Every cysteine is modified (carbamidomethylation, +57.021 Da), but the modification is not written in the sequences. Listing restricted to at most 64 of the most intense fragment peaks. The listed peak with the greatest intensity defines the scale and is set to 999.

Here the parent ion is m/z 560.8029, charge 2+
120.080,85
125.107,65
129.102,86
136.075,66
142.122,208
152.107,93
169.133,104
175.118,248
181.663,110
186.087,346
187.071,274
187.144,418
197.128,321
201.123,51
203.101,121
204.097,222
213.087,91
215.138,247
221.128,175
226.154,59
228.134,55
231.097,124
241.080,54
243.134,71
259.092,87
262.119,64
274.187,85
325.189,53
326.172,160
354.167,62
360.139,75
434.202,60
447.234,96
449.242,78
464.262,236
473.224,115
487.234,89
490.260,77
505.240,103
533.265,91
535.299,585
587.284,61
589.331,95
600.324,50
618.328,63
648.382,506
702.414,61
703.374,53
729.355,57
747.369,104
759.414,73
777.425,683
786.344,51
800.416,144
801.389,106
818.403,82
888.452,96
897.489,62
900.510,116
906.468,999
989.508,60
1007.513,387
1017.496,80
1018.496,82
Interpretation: LTEELAW[Trp->Kynurenin]VR
Reliability: 90%
Theoretical neutral mass: 1119.5924 Da
Explained intensity: 61%
Cleavages seen: 8 of 8
Protein: Energy-dependent translational throttle protein EttA (ettA, P9WQK3)
Taxon: Mycobacterium tuberculosis
Precursor neutral mass: 1119.591 Da
Residues whose order the peaks leave open: none
Labelled peaks:
175.118	y1
274.187	y2
464.262	y3
535.299	y4
648.382	y5
777.425	y6
906.468	y7
1007.513	y8
215.138	b2
473.224	b4
447.234	y3-NH3
759.414	y6-H2O
888.452	y7-H2O
989.508	y8-H2O
197.128	b2-H2O
326.172	b3-H2O
187.144	a2
203.101	int(TE-CO)
213.087	int(TE-H2O)
231.097	int(TE)
241.080	int(EE-H2O)
243.134	int(EL)
259.092	int(EE)
262.119	int(AW[Trp->Kynurenin])
360.139	int(TEE)

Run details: Material from Mycobacterium tuberculosis H37Rv was analysed. The proteins had been digested by trypsin. Data were collected on Orbitrap Eclipse.